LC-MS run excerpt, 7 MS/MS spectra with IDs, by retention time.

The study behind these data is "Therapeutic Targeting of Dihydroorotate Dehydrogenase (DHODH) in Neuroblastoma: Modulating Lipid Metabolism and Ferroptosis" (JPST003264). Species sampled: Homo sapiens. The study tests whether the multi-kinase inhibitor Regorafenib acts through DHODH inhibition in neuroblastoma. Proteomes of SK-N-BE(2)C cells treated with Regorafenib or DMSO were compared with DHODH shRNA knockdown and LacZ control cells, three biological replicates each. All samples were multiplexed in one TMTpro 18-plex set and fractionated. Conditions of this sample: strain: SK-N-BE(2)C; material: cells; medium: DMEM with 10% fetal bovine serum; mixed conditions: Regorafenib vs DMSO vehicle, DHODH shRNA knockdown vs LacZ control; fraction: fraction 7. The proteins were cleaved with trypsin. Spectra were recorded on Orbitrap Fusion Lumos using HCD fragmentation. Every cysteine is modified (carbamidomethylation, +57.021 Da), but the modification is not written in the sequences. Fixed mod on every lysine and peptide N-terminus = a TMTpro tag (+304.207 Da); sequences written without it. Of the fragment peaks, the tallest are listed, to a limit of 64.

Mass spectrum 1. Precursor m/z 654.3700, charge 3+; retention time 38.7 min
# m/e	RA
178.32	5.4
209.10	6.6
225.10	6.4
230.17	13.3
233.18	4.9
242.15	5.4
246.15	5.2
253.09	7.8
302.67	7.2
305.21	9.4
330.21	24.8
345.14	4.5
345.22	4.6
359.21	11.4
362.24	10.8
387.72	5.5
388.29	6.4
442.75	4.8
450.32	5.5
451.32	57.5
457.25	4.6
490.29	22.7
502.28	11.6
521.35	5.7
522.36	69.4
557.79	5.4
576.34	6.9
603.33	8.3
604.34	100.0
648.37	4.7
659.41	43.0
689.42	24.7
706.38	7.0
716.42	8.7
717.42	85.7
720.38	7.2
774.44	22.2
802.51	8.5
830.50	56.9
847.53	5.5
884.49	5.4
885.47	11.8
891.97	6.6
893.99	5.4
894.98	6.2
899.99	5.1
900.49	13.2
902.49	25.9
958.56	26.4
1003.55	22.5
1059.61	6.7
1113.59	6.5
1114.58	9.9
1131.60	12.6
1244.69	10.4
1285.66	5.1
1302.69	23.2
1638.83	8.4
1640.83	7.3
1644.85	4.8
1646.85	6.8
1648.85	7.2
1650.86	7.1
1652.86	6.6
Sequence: GQNLLQTQDHAK [confident, 99%]
Assigned peaks: [(209.10, "internal HA"), (225.10, "internal DH-CO"), (242.15, "internal LQ"), (253.09, "internal DH"), (305.21, "whole tag"), (330.21, "y3++"), (345.14, "internal TQD"), (362.24, "b1"), (387.72, "y4++"), (442.75, "y5-H2O++"), (451.32, "y1"), (490.29, "b2"), (502.28, "y6++"), (522.36, "y2"), (557.79, "y7-NH3++"), (576.34, "a3"), (604.34, "b3"), (648.37, "precursor-H2O+++"), (659.41, "y3"), (689.42, "a4"), (717.42, "b4"), (720.38, "b10++"), (774.44, "y4"), (802.51, "a5"), (830.50, "b5"), (884.49, "y5-H2O"), (885.47, "y5-NH3"), (902.49, "y5"), (958.56, "b6"), (1003.55, "y6"), (1059.61, "b7"), (1113.59, "y7-H2O"), (1114.58, "y7-NH3"), (1131.60, "y7"), (1244.69, "y8"), (1285.66, "b9-NH3"), (1302.69, "b9")]

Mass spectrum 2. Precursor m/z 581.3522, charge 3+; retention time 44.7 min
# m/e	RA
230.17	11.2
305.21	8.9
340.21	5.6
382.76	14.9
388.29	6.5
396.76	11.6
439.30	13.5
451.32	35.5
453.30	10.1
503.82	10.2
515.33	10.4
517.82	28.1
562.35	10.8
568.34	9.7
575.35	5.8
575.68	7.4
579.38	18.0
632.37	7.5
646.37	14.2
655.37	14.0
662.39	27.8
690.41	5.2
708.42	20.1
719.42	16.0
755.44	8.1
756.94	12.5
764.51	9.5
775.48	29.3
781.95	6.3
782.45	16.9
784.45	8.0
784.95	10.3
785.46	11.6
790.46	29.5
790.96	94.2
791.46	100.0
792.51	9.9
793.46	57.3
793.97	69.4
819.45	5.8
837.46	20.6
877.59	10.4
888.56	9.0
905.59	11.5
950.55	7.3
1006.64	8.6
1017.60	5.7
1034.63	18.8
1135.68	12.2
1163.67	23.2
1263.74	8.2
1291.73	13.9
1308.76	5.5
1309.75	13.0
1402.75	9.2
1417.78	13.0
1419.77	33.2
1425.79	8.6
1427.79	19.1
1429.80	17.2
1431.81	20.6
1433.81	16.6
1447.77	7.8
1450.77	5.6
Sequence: RAFLIEEQK [confident, 99%]
Assigned peaks: [(305.21, "whole tag"), (340.21, "b3++"), (396.76, "b4++"), (451.32, "y1"), (453.30, "b5++"), (515.33, "b2-NH3"), (517.82, "b6++"), (562.35, "y2-NH3"), (575.35, "precursor-H2O+++"), (575.68, "precursor-NH3+++"), (579.38, "y2"), (632.37, "y8-H2O++"), (646.37, "b8++"), (662.39, "b3-NH3"), (690.41, "y3-H2O"), (708.42, "y3"), (764.51, "a4"), (775.48, "b4-NH3"), (792.51, "b4"), (819.45, "y4-H2O"), (837.46, "y4"), (877.59, "a5"), (888.56, "b5-NH3"), (905.59, "b5"), (950.55, "y5"), (1006.64, "a6"), (1017.60, "b6-NH3"), (1034.63, "b6"), (1135.68, "a7"), (1163.67, "b7"), (1263.74, "y8-H2O"), (1291.73, "b8")]

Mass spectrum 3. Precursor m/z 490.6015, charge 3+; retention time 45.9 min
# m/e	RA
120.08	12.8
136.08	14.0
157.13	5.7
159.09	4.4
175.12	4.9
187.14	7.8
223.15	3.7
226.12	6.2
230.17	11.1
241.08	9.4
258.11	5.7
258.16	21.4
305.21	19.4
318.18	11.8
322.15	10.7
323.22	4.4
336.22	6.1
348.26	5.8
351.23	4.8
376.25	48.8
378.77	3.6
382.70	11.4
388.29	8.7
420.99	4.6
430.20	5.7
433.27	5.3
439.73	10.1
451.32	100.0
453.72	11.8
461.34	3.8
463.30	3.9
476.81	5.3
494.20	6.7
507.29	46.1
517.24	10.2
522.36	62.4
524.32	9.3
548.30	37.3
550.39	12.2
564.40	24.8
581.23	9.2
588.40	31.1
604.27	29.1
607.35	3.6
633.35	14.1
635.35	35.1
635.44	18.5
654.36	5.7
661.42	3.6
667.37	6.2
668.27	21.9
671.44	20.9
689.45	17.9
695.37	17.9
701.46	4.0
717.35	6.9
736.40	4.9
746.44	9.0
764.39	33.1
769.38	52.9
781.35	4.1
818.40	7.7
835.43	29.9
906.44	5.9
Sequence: ALVTLSSGDM(ox)R [confident, 99%]
Assigned peaks: [(175.12, "y1"), (258.16, "y2-CH4SO"), (305.21, "whole tag"), (322.15, "y2"), (348.26, "a1"), (376.25, "b1"), (430.20, "y4-CH4SO"), (461.34, "a2"), (494.20, "y4"), (517.24, "y5-CH4SO"), (581.23, "y5"), (588.40, "b3"), (604.27, "y6-CH4SO"), (668.27, "y6"), (671.44, "b4-H2O"), (689.45, "b4"), (717.35, "y7-CH4SO"), (781.35, "y7"), (818.40, "y8-CH4SO")]

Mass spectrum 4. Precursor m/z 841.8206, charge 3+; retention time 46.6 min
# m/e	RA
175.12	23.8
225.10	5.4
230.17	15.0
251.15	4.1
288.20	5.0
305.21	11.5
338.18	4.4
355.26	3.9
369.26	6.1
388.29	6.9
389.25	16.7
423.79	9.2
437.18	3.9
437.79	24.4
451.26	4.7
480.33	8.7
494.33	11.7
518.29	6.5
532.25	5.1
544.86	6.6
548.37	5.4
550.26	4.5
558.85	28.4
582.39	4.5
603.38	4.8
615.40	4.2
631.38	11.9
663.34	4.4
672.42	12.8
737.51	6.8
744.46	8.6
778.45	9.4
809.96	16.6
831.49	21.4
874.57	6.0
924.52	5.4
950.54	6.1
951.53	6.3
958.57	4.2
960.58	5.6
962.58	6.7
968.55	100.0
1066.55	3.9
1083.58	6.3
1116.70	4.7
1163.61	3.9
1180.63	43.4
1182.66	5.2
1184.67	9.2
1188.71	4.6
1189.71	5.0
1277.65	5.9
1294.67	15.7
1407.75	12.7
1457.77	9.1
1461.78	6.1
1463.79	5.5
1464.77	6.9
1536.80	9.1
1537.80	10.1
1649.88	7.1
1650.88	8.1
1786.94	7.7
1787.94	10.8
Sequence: KHLEINPDHSIIETLR [confident, 99%]
Assigned peaks: [(175.12, "y1"), (225.10, "internal HS"), (251.15, "internal HL"), (288.20, "y2"), (305.21, "whole tag"), (338.18, "internal HSI"), (369.26, "b1++"), (389.25, "y3"), (437.18, "internal PDHS"), (437.79, "b2++"), (451.26, "internal HSII"), (494.33, "b3++"), (518.29, "y4"), (550.26, "internal PDHSI"), (558.85, "b4++"), (615.40, "b5++"), (631.38, "y5"), (663.34, "internal PDHSII"), (672.42, "b6++"), (737.51, "b1"), (744.46, "y6"), (778.45, "b8++"), (831.49, "y7"), (874.57, "b2"), (950.54, "y8-H2O"), (951.53, "y8-NH3"), (968.55, "y8"), (1066.55, "y9-NH3"), (1083.58, "y9"), (1116.70, "b4"), (1163.61, "y10-NH3"), (1180.63, "y10"), (1277.65, "y11-NH3"), (1294.67, "y11"), (1407.75, "y12"), (1536.80, "y13"), (1537.80, "y13 13C"), (1649.88, "y14"), (1650.88, "y14 13C"), (1786.94, "y15"), (1787.94, "y15 13C")]

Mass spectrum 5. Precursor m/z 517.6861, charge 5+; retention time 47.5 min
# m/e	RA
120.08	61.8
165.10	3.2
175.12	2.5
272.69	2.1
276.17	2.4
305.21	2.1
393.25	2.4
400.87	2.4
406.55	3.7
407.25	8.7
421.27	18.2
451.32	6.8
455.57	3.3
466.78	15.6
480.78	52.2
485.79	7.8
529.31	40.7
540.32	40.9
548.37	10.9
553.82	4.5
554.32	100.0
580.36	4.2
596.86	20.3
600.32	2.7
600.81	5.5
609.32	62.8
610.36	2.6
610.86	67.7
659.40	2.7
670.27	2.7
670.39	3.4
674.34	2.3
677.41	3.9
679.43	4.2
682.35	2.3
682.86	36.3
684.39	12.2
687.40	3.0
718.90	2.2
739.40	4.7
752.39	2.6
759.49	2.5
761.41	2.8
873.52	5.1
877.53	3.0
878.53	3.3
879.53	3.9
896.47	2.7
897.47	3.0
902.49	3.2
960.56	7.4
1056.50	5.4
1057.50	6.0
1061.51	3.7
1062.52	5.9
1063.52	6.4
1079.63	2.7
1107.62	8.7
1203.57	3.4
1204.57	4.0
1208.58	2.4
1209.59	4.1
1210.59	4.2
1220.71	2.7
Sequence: RPPSAFFLFCSEHRPK [confident, 99%]
Assigned peaks: [(120.08, "immonium F"), (305.21, "whole tag"), (406.55, "y7+++"), (407.25, "b5++"), (421.27, "y4++"), (451.32, "y1"), (455.57, "y8+++"), (480.78, "b6++"), (485.79, "y5++"), (529.31, "y6++"), (548.37, "y2"), (554.32, "b7++"), (600.32, "y7-H2O++"), (600.81, "y7-NH3++"), (609.32, "y7++"), (610.86, "b8++"), (674.34, "y8-NH3++"), (682.86, "y8++"), (684.39, "b9++"), (739.40, "y9++"), (960.56, "b6"), (1079.63, "a7"), (1107.62, "b7"), (1220.71, "b8")]

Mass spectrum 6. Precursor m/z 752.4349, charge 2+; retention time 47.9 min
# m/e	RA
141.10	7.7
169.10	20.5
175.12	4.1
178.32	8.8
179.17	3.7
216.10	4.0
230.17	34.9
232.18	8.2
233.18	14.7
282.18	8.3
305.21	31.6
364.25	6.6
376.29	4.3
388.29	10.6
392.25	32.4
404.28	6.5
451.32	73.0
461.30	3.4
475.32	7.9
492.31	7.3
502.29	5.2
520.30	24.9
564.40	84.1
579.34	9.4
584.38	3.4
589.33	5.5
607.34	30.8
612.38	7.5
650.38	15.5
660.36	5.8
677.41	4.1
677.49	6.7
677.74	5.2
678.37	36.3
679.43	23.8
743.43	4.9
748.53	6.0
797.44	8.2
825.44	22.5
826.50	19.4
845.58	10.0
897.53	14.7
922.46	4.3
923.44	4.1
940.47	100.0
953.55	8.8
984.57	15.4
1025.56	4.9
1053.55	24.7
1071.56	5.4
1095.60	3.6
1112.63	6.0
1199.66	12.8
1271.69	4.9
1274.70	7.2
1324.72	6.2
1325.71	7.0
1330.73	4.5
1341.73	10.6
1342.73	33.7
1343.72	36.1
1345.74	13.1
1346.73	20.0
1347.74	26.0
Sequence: SQSAFDLK [confident, 99%]
Assigned peaks: [(216.10, "internal QS"), (305.21, "whole tag"), (364.25, "a1"), (392.25, "b1"), (451.32, "y1"), (492.31, "a2"), (502.29, "b2-H2O"), (520.30, "b2"), (564.40, "y2"), (579.34, "a3"), (589.33, "b3-H2O"), (607.34, "b3"), (650.38, "a4"), (660.36, "b4-H2O"), (678.37, "b4"), (679.43, "y3"), (743.43, "precursor-H2O++"), (797.44, "a5"), (825.44, "b5"), (826.50, "y4"), (897.53, "y5"), (922.46, "b6-H2O"), (923.44, "b6-NH3"), (940.47, "b6"), (984.57, "y6"), (1025.56, "a7"), (1053.55, "b7"), (1095.60, "y7-NH3"), (1112.63, "y7")]

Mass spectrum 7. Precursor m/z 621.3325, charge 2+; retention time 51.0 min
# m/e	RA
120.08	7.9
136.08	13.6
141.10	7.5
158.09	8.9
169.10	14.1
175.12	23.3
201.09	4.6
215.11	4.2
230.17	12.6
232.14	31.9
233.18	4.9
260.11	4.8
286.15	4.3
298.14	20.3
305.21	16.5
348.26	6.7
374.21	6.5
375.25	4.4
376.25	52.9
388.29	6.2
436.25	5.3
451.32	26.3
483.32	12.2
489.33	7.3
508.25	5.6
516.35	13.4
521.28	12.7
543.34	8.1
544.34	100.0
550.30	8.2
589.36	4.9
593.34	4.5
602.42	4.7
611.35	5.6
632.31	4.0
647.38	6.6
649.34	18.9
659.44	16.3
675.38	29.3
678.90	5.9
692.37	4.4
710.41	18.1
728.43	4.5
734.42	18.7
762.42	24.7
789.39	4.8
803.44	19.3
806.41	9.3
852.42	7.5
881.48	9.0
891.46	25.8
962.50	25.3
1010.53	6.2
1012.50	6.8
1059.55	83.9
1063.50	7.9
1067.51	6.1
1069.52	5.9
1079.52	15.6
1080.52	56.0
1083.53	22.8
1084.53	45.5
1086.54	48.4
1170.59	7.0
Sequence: MNALFEGR [fairly confident, 90%]
Assigned peaks: [(120.08, "immonium F"), (158.09, "y1-NH3"), (175.12, "y1"), (215.11, "y2-NH3"), (232.14, "y2"), (305.21, "whole tag"), (436.25, "b1"), (508.25, "y4"), (550.30, "b2"), (593.34, "a3"), (692.37, "y6"), (734.42, "b4"), (789.39, "y7-NH3"), (806.41, "y7"), (881.48, "b5"), (1010.53, "b6")]
Likely co-fragmented peptide: APAMQPAEIQFAQR, charge 3, m/z 621.33; its peaks: y3 374.21, y4 521.28, b3 544.34, y5 649.34, b4 675.38, y6 762.42, b5 803.44, y7 891.46, y8 962.50, y9 1059.55